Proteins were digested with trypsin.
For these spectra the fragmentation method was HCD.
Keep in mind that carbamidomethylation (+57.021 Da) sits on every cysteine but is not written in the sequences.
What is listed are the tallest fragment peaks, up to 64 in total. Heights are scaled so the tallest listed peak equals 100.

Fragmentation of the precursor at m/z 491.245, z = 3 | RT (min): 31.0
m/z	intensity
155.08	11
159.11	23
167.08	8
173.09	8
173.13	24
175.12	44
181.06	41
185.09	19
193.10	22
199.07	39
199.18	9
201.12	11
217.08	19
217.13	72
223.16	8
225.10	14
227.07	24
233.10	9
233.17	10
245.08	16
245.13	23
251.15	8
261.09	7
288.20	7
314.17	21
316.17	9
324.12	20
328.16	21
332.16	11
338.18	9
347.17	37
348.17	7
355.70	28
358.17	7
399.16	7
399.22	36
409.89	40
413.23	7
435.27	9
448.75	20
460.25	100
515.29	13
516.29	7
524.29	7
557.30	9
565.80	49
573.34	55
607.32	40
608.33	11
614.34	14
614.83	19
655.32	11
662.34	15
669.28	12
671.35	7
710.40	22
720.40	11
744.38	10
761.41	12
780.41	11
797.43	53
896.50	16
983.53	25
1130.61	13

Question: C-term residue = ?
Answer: The residue is arginine (R).

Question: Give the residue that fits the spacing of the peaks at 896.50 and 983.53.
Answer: Delta = 87.03; match: serine (S) (residue mass 87.03).

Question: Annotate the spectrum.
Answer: 175.12 [y(1) +R], 347.17 [y(3) +GD], 460.25 [y(4) +I], 573.34 [y(5) +I], 710.40 [y(6) +H], 355.70 [y(6)++], 797.43 [y(7) +S], 399.22 [y(7)++], 896.50 [y(8) +V], 448.75 [y(8)++], 983.53 [y(9) +S], 1130.61 [y(10) +F], 565.80 [y(10)++], 614.34 [y(11)++ +P], 409.89 [y(11)+++], 245.08 [b(2) +ED], 780.41 [y(7)-NH3], 227.07 [b(2)-H2O], 324.12 [b(3)-H2O], 217.08 [a(2)], 217.13 [int PF-CO], 223.16 [int HI-CO], 225.10 [int SH], 245.13 [int PF], 251.15 [int HI], 332.16 [int PFS], 338.18 [int SHI], 655.32 [int PFSVSH], 614.83 [y(11)++ 13C]

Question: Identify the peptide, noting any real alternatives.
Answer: EDPFSVSHIIGDR (almost certain, 99%)